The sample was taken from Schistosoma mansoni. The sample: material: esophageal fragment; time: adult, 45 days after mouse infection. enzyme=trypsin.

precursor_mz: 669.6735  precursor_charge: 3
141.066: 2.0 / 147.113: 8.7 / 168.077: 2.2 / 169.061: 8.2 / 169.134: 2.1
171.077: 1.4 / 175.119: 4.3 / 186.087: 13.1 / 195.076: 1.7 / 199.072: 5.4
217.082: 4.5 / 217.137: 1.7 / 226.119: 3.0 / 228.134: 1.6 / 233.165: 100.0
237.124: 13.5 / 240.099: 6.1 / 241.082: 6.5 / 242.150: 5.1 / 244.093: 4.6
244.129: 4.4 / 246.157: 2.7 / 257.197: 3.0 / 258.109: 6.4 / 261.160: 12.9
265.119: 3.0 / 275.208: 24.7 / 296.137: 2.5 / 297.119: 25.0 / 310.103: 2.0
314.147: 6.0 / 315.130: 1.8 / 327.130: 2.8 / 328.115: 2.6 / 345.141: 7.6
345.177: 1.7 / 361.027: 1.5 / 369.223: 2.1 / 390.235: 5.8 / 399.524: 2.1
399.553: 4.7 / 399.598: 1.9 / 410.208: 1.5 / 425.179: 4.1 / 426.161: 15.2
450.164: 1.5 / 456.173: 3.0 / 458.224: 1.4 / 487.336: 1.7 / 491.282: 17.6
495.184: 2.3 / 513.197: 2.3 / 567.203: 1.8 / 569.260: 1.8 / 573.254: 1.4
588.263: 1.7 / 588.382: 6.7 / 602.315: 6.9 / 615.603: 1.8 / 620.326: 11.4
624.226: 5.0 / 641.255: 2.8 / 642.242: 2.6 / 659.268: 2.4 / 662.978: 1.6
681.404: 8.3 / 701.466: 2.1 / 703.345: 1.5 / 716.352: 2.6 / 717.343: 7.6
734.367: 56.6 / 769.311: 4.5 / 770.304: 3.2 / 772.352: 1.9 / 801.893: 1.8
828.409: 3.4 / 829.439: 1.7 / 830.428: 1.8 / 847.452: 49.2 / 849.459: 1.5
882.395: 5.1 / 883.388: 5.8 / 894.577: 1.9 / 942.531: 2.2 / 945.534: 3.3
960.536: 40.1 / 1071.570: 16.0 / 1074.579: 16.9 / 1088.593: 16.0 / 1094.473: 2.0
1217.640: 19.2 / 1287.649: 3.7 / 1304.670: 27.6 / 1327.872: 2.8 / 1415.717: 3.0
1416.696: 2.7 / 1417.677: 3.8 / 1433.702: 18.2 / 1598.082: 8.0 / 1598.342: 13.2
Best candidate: FIQGQESEQLLNETDKK
How sure: very strong
Not ruled out: -
Calculated mass: 2005.9956 Da; Bonds covered: 13 of 16; From protein: O-acyltransferase (Membrane bound) domain containing protein, putative (G4M1H9)
Explained peaks: 147.113 is y1; 186.087 is internal QG; 199.072 is internal ES-H2O; 217.082 is internal ES; 228.134 is internal LN; 233.165 is a2; 240.099 is internal QE-H2O; 242.150 is internal IQ; 244.093 is internal NE; 244.129 is internal DK; 257.197 is y2-H2O; 258.109 is internal QE; 261.160 is b2; 275.208 is y2; 297.119 is internal GQE-H2O; 314.147 is internal QGQ; 315.130 is internal GQE; 327.130 is internal QES-H2O; 345.141 is internal QES; 345.177 is internal TDK; 390.235 is y3; 458.224 is internal SEQL; 491.282 is y4; 602.315 is y5-H2O; 620.326 is y5; 703.345 is b6; 716.352 is y6-H2O; 717.343 is y6-NH3; 734.367 is y6; 829.439 is y7-H2O; 830.428 is y7-NH3; 847.452 is y7; 942.531 is y8-H2O; 960.536 is y8; 1071.570 is y9-NH3; 1088.593 is y9; 1217.640 is y10; 1287.649 is y11-NH3; 1304.670 is y11; 1416.696 is y12-NH3; 1433.702 is y12